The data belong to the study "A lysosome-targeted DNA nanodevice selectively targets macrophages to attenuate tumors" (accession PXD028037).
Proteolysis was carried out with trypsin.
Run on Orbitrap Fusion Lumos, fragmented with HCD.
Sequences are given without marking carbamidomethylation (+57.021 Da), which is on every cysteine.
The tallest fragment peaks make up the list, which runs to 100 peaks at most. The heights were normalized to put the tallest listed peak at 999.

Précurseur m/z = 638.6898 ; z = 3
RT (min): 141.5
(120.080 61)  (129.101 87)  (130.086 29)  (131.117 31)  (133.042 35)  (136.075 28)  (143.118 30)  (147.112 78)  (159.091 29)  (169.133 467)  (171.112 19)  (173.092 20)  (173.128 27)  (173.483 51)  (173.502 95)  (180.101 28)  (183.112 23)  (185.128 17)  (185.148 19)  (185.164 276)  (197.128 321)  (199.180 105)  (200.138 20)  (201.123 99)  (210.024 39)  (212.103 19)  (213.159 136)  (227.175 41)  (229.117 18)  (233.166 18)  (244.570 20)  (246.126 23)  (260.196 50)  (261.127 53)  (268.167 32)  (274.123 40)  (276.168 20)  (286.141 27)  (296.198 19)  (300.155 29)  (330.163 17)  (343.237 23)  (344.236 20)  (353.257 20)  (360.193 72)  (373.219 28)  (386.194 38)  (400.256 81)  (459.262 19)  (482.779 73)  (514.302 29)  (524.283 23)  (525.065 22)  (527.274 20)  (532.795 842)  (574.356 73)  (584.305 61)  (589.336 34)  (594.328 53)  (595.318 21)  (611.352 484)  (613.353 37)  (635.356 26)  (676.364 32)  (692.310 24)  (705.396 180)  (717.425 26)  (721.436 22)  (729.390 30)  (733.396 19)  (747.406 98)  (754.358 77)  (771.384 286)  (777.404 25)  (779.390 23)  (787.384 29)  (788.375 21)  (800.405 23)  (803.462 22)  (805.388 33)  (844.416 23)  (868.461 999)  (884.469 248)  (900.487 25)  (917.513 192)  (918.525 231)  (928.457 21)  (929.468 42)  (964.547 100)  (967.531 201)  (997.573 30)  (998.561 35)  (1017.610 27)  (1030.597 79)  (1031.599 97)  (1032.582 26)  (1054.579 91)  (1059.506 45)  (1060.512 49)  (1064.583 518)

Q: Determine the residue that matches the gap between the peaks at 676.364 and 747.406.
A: Spacing 71.042 -> alanine (A), residue mass 71.037.

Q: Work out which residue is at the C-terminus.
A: Lysine, K.

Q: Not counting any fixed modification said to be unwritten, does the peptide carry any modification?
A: No reportable modification.

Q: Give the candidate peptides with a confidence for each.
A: FKTVAEALGILCPNGPVK
Estimated confidence: 99%
Not ruled out: none

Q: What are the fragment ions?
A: 120.080 (F immonium), 129.101 (y1-18), 130.086 (y1-17), 133.042 (C(cam) immonium), 147.112 (y1), 276.168 (b2), 300.155 (internal VAE), 343.237 (y3), 360.193 (b3-17), 386.194 (y7(2+)), 400.256 (y4), 459.262 (b9(2+)), 514.302 (y5), 594.328 (y6-17), 611.352 (y6), 676.364 (b6), 729.390 (b7-18), 747.406 (b7), 754.358 (y7-17), 771.384 (y7), 777.404 (b15-18(2+)), 884.469 (y8), 900.487 (b9-17), 917.513 (b9), 1030.597 (b10), 1031.599 (b10 13C), 1054.579 (y10)
Looks chimeric with: VLPVYMNSLLK [z=2] - 213.159 (b2), 260.196 (y2), 574.356 (y5), 705.396 (y6), 868.461 (y7), 967.531 (y8), 1064.583 (y9)